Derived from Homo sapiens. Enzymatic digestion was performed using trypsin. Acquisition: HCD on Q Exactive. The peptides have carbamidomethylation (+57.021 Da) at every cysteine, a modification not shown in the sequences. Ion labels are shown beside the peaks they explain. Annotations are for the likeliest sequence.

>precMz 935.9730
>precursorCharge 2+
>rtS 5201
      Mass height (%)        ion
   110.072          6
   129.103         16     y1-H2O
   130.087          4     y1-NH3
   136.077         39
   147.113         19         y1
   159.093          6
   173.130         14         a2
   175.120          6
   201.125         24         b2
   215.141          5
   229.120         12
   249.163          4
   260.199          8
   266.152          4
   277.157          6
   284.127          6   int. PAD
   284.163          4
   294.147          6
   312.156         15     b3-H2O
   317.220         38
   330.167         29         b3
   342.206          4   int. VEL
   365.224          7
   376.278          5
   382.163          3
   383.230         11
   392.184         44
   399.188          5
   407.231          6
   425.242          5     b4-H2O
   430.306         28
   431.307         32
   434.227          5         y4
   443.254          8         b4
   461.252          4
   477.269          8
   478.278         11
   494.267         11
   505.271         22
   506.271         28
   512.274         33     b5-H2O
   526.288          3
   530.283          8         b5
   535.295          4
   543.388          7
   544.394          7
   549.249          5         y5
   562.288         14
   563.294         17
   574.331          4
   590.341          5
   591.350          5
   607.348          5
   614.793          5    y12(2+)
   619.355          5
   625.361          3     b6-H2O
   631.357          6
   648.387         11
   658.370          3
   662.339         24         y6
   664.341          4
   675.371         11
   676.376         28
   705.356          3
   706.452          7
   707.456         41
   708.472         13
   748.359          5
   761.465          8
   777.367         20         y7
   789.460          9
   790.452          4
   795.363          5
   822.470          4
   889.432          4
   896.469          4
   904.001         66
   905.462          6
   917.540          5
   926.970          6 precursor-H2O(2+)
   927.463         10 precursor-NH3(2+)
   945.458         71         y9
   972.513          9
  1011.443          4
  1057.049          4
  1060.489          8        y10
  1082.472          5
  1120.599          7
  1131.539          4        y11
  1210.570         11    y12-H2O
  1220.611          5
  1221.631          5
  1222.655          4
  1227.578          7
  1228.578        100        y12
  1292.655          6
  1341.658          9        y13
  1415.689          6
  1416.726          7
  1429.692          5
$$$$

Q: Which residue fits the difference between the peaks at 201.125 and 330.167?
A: A difference of 129.042 is observed; it matches glutamate (E), residue mass 129.043.

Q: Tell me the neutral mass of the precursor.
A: Taking the proton mass 1.00728 off the m/z and then multiplying by 2 gives 1869.931 Da.

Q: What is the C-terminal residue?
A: K, that is, lysine.

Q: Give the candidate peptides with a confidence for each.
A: TVELSIPADPAN[Deamidated]LDSEAK, 98%

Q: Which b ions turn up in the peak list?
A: b2, b3, b4 and b5.

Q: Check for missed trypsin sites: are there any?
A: No, none.

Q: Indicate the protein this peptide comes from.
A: Acetyl-CoA carboxylase 1 (ACACA, Q13085), residues 1992 to 2009.

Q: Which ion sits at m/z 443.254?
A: Assignment for m/z 443.254: b4, i.e. the first 4 residues (TVEL), charge 1+.